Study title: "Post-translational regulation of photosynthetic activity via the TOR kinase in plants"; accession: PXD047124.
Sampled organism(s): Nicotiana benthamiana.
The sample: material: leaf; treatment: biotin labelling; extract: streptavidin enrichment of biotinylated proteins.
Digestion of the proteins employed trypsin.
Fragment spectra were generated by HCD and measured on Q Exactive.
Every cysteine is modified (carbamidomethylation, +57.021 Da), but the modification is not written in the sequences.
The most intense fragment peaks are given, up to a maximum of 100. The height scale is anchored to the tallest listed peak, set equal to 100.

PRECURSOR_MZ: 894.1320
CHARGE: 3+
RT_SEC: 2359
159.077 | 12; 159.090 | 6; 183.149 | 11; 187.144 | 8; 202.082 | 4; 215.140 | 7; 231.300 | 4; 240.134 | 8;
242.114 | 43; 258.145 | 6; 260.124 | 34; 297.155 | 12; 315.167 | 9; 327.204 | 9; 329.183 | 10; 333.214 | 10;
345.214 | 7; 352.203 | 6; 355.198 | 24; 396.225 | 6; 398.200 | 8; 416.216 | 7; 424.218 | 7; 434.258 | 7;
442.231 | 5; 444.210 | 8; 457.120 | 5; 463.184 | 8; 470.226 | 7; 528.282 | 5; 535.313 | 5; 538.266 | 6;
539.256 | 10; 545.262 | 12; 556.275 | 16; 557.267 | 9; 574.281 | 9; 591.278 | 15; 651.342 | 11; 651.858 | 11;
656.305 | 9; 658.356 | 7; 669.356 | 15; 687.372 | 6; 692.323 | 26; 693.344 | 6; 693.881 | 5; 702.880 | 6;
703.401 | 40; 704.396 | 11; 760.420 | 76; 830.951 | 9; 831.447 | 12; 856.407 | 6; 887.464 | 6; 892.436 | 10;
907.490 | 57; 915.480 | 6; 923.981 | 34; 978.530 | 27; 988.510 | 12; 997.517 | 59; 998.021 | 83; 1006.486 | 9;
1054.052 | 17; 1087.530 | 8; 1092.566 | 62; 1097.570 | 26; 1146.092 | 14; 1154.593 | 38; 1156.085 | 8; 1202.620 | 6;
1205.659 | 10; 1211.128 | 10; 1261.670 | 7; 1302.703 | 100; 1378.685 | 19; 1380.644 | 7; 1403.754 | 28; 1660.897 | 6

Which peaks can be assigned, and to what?
* 333.214 = y3 +SVK
* 434.258 = y4 +T
* 535.313 = y5 +T
* 703.401 = y7 +PA
* 352.203 = y7(2+)
* 760.420 = y8 +G
* 907.490 = y9 +F
* 978.530 = y10 +A
* 1092.566 = y11 +N
* 1205.659 = y12 +I
* 1302.703 = y13 +P
* 651.858 = y13(2+)
* 1403.754 = y14 +T
* 1660.897 = y16 +EK
* 830.951 = y16(2+)
* 923.981 = y18(2+) +GE
* 997.517 = y19(2+) +F
* 1054.052 = y20(2+) +I
* 1097.570 = y21(2+) +S
* 1154.593 = y22(2+) +N
* 1211.128 = y23(2+) +I
* 1261.670 = y24(2+) +T
* 159.077 = b2 +SA
* 260.124 = b3 +T
* 574.281 = b6 +INS
* 687.372 = b7 +I
* 1378.685 = b13
* 887.464 = b17(2+)
* 538.266 = y11-NH3(2+)
* 915.480 = y18-NH3(2+)
* 988.510 = y19-H2O(2+)
* 1146.092 = y22-NH3(2+)
* 1202.620 = y23-NH3(2+)
* 242.114 = b3-H2O
* 355.198 = b4-H2O
* 470.226 = b5-NH3
* 556.275 = b6-H2O
* 557.267 = b6-NH3
* 669.356 = b7-H2O
* 187.144 = internal TI-CO
* 202.082 = internal NS
* 215.140 = internal TI
* 240.134 = internal EK-H2O
* 258.145 = internal EK
* 297.155 = internal INS-H2O
* 315.167 = internal INS
* 327.204 = internal KTP
* 329.183 = internal TIN
* 396.225 = internal PINA
* 416.216 = internal TINS
* 444.210 = internal GEEK
* 463.184 = internal FGEE
* 831.447 = y16(2+)+i
* 998.021 = y19(2+)+i

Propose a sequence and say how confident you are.
SATINSIFGEEKTPINAFGPATTSVK [near certain, 99%]

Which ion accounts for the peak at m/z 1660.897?
Ion y16 is the peak at m/z 1660.897: the last 16 residues (EKTPINAFGPATTSVK), charge 1+.

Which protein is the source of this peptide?
Translocase of chloroplast 159, chloroplastic isoform X1 (LOC104230719, A0A1U7WTH0, Nicotiana sylvestris), residues 851 to 876; it is shared, with other genes numbering 3.

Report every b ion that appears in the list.
b2, b3, b6, b7, b13 and b17.